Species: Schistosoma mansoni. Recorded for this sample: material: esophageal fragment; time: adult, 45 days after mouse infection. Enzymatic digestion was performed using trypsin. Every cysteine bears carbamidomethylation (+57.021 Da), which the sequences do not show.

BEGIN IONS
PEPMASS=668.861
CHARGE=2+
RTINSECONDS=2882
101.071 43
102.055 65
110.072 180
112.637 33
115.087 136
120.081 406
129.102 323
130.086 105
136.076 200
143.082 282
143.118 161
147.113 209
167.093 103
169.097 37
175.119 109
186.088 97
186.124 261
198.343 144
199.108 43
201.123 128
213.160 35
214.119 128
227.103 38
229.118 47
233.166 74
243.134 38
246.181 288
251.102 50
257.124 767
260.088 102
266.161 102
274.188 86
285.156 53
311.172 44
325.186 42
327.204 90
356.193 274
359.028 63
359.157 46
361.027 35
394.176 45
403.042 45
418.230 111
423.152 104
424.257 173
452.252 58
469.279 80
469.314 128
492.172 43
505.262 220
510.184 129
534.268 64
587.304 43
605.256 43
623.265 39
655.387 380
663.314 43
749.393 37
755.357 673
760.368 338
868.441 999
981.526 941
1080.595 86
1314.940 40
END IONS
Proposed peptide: AANVLLSYSGDVK (0.99)
Formula: C59H97N15O20; Theoretical neutral mass: 1335.7034 Da
Matched peaks: a2 (115.087), y1-18 (129.102), y1-17 (130.086), Imm-Y (136.076), b2 (143.082), y1 (147.113), AN internal (186.088), NV-28 internal (186.124), LS internal (201.123), VL internal (213.160), NV internal (214.119), y2 (246.181), SY internal (251.102), b3 (257.124), SGD internal (260.088), ANV internal (285.156), NVL internal (327.204), b4 (356.193), SGDV internal (359.157), y4 (418.230), YSGD internal (423.152), b5-17 (452.252), b5 (469.279), y5 (505.262), y7 (755.357), y8 (868.441), y9 (981.526), y10 (1080.595)